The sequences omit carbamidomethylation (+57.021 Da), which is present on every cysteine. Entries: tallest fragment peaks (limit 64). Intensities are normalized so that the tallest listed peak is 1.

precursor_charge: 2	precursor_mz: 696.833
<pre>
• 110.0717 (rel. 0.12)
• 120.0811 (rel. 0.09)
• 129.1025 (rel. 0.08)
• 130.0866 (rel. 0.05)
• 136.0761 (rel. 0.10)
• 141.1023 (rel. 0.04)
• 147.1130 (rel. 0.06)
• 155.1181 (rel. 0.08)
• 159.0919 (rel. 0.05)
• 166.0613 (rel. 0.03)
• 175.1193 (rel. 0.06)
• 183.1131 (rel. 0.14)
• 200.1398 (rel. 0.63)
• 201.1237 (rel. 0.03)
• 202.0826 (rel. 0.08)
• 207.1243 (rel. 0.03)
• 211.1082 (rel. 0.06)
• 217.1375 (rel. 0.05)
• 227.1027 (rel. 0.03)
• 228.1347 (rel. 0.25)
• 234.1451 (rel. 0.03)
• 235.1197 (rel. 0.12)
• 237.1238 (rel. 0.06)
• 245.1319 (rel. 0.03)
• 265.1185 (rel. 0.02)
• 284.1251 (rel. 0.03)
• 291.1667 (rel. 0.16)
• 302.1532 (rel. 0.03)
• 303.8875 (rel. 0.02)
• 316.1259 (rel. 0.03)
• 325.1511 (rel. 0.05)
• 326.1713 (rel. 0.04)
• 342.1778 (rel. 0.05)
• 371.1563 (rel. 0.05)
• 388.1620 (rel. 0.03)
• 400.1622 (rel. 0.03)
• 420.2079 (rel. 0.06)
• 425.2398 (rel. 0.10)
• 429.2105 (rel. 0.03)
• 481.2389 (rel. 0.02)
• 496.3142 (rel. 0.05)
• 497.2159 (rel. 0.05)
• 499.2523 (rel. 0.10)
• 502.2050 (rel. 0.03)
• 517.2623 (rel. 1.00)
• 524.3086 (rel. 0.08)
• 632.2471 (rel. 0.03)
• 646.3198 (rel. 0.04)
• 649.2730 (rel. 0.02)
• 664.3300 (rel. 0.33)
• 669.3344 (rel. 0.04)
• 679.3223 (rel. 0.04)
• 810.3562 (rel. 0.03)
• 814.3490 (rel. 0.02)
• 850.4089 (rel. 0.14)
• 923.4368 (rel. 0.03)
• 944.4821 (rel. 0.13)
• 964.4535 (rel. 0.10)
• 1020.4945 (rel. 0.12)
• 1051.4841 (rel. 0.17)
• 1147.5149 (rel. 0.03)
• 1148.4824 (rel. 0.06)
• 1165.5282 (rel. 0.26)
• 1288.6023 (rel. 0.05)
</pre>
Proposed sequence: NLNSNWFPEGSK
Confidence in the match: very strong
Alternatives: none in contention
Elemental formula: C62H89N17O20
Intensity explained: 68%
Neutral mass: 1391.651 Da
Stretches of unproven order: N1-L2
Fragment matches: imm(F) (120.08); y1-H2O (129.10); y1-NH3 (130.09); y1 (147.11); imm(W) (159.09); a2 (200.14); internal-NS (202.08); b2-NH3 (211.11); internal-PE (227.10); b2 (228.13); y2 (234.15); internal-PEG (284.13); y3 (291.17); internal-NSN (316.13); b3-NH3 (325.15); b3 (342.18); internal-PEGS (371.16); internal-SNW (388.16); y4 (420.21); b4 (429.21); y5-H2O (499.25); internal-NSNW (502.21); y5 (517.26); y6-H2O (646.32); y6 (664.33); y7 (850.41); y8 (964.45); y9 (1051.48); y10-H2O (1147.51); y10 (1165.53)

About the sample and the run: Sample origin: Homo sapiens. Sample conditions: material: stimulated saliva; extract: LysC and trypsin digest; method: nano-LC C18 reversed phase, Q Exactive HF, top12 DDA HCD. How were the ions fragmented? By HCD.